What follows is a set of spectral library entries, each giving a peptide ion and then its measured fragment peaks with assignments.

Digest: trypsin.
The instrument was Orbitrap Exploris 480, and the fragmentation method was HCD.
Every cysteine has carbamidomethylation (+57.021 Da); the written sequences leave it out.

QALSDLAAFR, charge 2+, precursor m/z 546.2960
110.071	194	?
120.081	288	imm(F)
129.102	122	?
130.086	83	?
132.102	90	?
136.076	102	?
147.113	84	?
154.097	252	?
155.081	304	?
172.108	330	a2
173.129	78	internal LS-CO
175.119	317	y1
182.092	430	b2-H2O
183.076	105	b2-NH3
200.102	271	b2
200.139	152	?
201.123	100	internal LS
203.066	84	internal SD
233.150	94	?
268.166	85	?
295.177	77	b3-H2O
296.160	211	b3-NH3
305.161	98	y2-NH3
313.187	107	b3
322.187	101	y2
329.182	81	?
333.097	87	?
393.224	186	y3
464.261	371	y4
480.207	74	?
484.287	87	?
487.159	478	?
497.235	129	b5-H2O
502.298	420	?
537.292	506	precursor-H2O^2
577.345	610	y5
692.372	399	y6
779.404	999	y7
892.487	716	y8
963.526	161	y9
Estimated probability: 0.99